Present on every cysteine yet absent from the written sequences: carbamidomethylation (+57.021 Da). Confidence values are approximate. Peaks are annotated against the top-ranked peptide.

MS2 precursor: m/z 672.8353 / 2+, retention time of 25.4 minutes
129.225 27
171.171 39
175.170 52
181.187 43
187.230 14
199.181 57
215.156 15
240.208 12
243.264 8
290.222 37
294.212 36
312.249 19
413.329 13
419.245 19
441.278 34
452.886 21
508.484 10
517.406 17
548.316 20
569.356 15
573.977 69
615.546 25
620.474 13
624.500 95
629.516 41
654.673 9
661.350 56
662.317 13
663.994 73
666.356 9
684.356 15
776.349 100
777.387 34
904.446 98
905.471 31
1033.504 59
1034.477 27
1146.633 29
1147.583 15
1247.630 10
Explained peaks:
776.349 → y6
904.446 → y7
684.356 → b6
1247.630 → y10
666.356 → b6-H2O
Peptide call: PTLEKDLEEDR
Match probability: 90%
Other candidates: none in contention
Mods: none; Calculated mass: 1343.6569 Da; Precursor error: -0.6 ppm; Observed mass: 1343.656 Da; Order not fixed by the main ion series: T2-E4, L7-R11

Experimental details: Experimental condition: run type: standard. Peptide fragmentation: HCD. These are synthetic peptides, not a digest.